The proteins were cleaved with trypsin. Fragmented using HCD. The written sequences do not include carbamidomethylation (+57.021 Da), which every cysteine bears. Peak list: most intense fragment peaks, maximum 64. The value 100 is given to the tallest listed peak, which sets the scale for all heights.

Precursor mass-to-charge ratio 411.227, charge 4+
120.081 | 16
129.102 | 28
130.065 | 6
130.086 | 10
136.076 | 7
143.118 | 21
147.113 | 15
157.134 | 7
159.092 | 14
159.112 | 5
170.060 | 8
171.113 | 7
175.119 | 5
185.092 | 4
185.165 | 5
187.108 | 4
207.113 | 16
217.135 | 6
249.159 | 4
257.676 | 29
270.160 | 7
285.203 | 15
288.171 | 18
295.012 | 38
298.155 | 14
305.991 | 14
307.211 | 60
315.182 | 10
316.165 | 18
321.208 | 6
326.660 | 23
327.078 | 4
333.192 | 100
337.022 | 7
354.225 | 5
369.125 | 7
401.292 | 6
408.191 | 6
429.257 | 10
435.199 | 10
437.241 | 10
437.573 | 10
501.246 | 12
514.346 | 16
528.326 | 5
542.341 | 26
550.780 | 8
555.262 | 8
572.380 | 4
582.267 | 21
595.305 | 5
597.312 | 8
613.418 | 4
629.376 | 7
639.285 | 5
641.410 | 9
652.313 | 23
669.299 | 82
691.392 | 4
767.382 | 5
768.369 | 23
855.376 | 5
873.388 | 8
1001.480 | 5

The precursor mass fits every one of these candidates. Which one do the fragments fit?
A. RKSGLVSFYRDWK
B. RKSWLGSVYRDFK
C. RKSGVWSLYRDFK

A fits best. Count of matched b and y ions: 12 for A, 2 for B and 4 for C.

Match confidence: very high
What each peak is:
* 147.11 = y1
* 333.19 = y2
* 767.38 = y5
* 1001.48 = y7
* 501.25 = y7++
* 550.78 = y8++
* 285.20 = b2
* 429.26 = b4
* 542.34 = b5
* 641.41 = b6
* 321.21 = b6++
* 437.24 = b11+++
* 129.10 = y1-H2O
* 130.09 = y1-NH3
* 315.18 = y2-H2O
* 316.17 = y2-NH3
* 354.23 = b3-H2O
* 514.35 = a5
* 613.42 = a6
* 435.20 = internal YRD
* 582.27 = internal FYRD
* 120.08 = immonium F
* 136.08 = immonium Y
* 159.09 = immonium W
* 437.57 = b11+++ isotope